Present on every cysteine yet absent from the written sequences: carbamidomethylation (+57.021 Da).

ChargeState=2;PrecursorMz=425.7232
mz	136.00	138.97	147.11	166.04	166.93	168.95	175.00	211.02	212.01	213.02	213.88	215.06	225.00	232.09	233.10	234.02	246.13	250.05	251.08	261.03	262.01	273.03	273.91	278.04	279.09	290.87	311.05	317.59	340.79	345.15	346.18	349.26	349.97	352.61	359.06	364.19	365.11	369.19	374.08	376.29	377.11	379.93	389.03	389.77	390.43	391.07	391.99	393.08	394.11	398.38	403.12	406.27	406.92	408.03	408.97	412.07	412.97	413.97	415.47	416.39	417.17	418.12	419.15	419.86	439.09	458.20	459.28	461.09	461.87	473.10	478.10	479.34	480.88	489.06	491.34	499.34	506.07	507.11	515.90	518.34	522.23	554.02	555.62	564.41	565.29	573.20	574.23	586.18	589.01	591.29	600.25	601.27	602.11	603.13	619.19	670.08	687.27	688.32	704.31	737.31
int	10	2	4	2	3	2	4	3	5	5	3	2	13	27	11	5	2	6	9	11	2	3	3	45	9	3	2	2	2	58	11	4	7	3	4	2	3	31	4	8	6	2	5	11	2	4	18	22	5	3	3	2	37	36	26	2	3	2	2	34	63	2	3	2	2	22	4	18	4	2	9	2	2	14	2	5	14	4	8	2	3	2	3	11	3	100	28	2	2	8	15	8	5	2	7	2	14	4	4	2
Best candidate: YNDILGR
P(correct): 99%
Molecular formula: C37H59N11O12 | Intensity explained: 45% | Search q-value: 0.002 | Neutral mass: 849.432 Da
Fragment assignments: 175.00 [y1] | 232.09 [y2] | 250.05 [a2] | 261.03 [b2-NH3] | 278.04 [b2] | 345.15 [y3] | 365.11 [a3] | 393.08 [b3] | 394.11 [b3 13C] | 416.39 [precursor-H2O²⁺] | 458.20 [y4] | 459.28 [y4 13C] | 478.10 [a4] | 489.06 [b4-NH3] | 506.07 [b4] | 507.11 [b4 13C] | 573.20 [y5] | 574.23 [y5 13C] | 619.19 [b5] | 687.27 [y6] | 688.32 [y6 13C]

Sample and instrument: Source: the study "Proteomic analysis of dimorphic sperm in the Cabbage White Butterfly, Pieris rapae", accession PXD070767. The sample derives from Pieris rapae rapae. Conditions of this sample: health: wild-caught adult male. The proteins underwent trypsin digestion. Setup: Orbitrap Fusion Lumos, CID. The fragment scans are low resolution (about ±0.5 m/z).